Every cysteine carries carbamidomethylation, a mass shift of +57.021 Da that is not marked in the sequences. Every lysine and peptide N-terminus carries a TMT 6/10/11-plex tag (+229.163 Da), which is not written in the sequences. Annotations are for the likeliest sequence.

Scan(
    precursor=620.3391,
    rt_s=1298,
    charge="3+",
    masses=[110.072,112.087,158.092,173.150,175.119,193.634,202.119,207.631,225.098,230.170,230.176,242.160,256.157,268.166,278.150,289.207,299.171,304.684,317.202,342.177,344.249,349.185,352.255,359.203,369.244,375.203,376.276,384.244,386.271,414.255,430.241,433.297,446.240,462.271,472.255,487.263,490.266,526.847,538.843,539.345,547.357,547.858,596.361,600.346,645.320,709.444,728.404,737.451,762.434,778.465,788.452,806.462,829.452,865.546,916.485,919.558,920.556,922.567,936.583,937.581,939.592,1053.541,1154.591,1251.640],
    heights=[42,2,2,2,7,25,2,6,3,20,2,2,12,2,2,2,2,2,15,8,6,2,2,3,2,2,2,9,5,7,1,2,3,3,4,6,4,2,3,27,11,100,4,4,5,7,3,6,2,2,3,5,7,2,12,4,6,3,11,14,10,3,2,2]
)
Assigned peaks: 110.07 [imm H], 112.09 [imm R-NH3], 158.09 [y(1)-NH3], 175.12 [y(1)], 230.17 [cleaved tag], 289.21 [a(1)], 299.17 [int. QLG], 317.20 [b(1)], 342.18 [y(3)-NH3], 359.20 [y(3)], 414.26 [b(2)], 430.24 [y(4)], 487.26 [y(5)], 490.27 [int. PPPPT], 600.35 [y(6)], 728.40 [y(7)], 778.47 [a(6)], 788.45 [b(6)-H2O], 806.46 [b(6)], 829.45 [y(8)], 916.49 [y(9)], 1053.54 [y(10)], 1154.59 [y(11)], 1251.64 [y(12)]
Match: SPPPPTHSTQLGAPSR - confident
Precursor mass error: +2.9 ppm; Explained intensity: 34%; Backbone bonds with an ion: 13 of 15; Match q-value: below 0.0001; Protein match: Myocyte-specific enhancer factor 2D (MEF2D, Q14814); Position in protein: 251-266

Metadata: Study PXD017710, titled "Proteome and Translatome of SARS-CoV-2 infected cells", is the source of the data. The analysed material came from Homo sapiens. Experimental condition: run type: fraction series; material: cells; fraction: 7. Cleaved with trypsin. Run on Q Exactive HF, fragmented with HCD.